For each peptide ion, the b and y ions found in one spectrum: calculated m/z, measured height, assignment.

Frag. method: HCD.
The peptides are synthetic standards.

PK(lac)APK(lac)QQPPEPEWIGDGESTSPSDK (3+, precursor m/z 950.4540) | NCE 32
```text
147.113/999 = y1
175.090/73 = y3++
185.110/37 = b3++
262.140/45 = y2
298.176/251 = b2
333.695/29 = b5++
349.172/252 = y3
369.213/334 = b3
397.724/60 = b6++
446.225/704 = y4
461.753/136 = b7++
533.257/35 = y5
634.304/87 = y6
666.382/163 = b5
721.336/485 = y7
736.375/11 = b12++
794.441/122 = b6
802.857/195 = y15++
829.415/157 = b13++
867.379/103 = y16++
907.400/364 = y9
915.905/66 = y17++
922.499/849 = b7
964.431/559 = y18++
1022.427/89 = y10
1028.461/32 = y19++
1079.449/392 = y11
1092.490/80 = y20++
1192.533/336 = y12
1192.548/336 = y21++
1245.647/188 = b10
1376.651/404 = y24++
1378.612/80 = y13
1471.743/164 = b12
1604.708/95 = y15
1657.822/28 = b13
1830.803/99 = y17
1927.856/60 = y18
```

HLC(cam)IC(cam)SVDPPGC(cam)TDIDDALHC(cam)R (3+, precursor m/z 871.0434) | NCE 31
```text
175.119/171 = y1
206.094/12 = b3++
251.150/227 = b2
262.636/15 = b4++
328.668/52 = y5++
335.150/158 = y2
386.182/24 = y6++
411.181/178 = b3
472.209/192 = y3
500.237/65 = y8++
524.265/147 = b4
557.751/6 = y9++
585.293/52 = y4
618.779/13 = b11++
656.330/118 = y5
684.296/57 = b5
688.290/42 = y11++
765.327/167 = y13++
771.357/218 = y6
806.831/7 = b14++
813.854/999 = y14++
863.373/15 = b15++
870.396/22 = b7
886.384/178 = y7
985.423/619 = b8
999.468/64 = y8
1082.476/9 = b9
1114.495/56 = y9
1215.542/122 = y10
1432.594/89 = y12
1529.647/106 = y13
1626.700/3 = y14
```

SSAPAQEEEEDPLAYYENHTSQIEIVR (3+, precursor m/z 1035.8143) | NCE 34
```text
175.119/769 = y1
246.108/115 = b3
274.187/263 = y2
343.161/186 = b4
387.271/280 = y3
516.314/249 = y4
629.398/223 = y5
757.457/154 = y6
826.407/251 = y13++
844.489/459 = y7
861.926/356 = y14++
945.536/764 = y8
966.994/999 = y16++
1024.508/150 = y17++
1082.595/491 = y9
1153.550/181 = y19++
1196.638/449 = y10
1218.072/157 = y20++
1325.681/471 = y11
1488.744/704 = y12
1651.807/516 = y13
1722.845/253 = y14
```

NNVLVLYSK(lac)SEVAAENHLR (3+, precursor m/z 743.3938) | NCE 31
```text
175.119/373 = y1
229.093/999 = b2
288.203/161 = y2
328.162/737 = b3
370.196/5 = y6++
441.246/57 = b4
455.249/4 = y8++
540.314/56 = b5
563.286/5 = y10++
653.398/16 = b6
663.344/70 = y11++
668.347/66 = y5
706.860/99 = y12++
739.385/232 = y6
745.398/21 = b13++
788.392/108 = y13++
810.422/290 = y7
816.461/12 = b7
844.934/131 = y14++
845.438/145 = b15++
894.468/157 = y15++
909.490/152 = y8
951.010/57 = y16++
1027.531/18 = b18++
1038.533/120 = y9
1125.565/285 = y10
1325.681/131 = y11
1412.713/80 = y12
1575.776/30 = y13
1688.860/7 = y14
1689.869/17 = b15
```

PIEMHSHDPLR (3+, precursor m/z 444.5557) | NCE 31
```text
175.119/999 = y1
211.144/162 = b2
288.203/72 = y2
304.647/16 = b5++
319.174/303 = y5++
340.187/45 = b3
385.256/766 = y3
431.220/75 = y7++
474.206/107 = b8++
496.740/230 = y8++
500.283/280 = y4
561.261/581 = y9++
579.274/19 = b10++
608.286/16 = b5
617.803/337 = y10++
637.342/195 = y5
695.318/13 = b6
724.374/104 = y6
861.433/223 = y7
947.404/11 = b8
992.473/19 = y8
```

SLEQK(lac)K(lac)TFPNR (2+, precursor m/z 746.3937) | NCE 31
```text
175.119/817 = y1
201.123/477 = b2
289.162/73 = y2
330.166/206 = b3
386.215/999 = y3
417.727/12 = y6++
458.225/94 = b4
480.256/65 = b7++
517.785/43 = y7++
533.283/349 = y4
581.814/52 = y8++
602.316/53 = b9++
634.331/538 = y5
658.341/218 = b5
659.338/51 = b10++
834.447/439 = y6
858.457/22 = b6
959.504/63 = b7
1034.563/195 = y7
1162.621/187 = y8
1291.664/167 = y9
```

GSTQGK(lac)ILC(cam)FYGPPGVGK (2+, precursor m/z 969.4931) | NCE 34
```text
147.113/142 = y1
204.134/298 = y2
431.188/82 = b5
457.277/330 = y5
554.330/999 = y6
611.351/913 = y7
744.389/91 = b7
774.414/358 = y8
921.483/249 = y9
```

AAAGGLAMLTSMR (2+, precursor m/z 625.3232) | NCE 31
```text
143.081/565 = b2
175.119/987 = y1
214.119/152 = b3
271.140/42 = b4
328.162/123 = b5
393.191/84 = y3
441.246/315 = b6
494.239/359 = y4
512.283/103 = b7
554.286/97 = y11++
607.323/453 = y5
643.323/56 = b8
738.364/719 = y6
809.401/999 = y7
857.455/4 = b10
922.485/202 = y8
979.506/269 = y9
1036.528/496 = y10
1107.565/244 = y11
```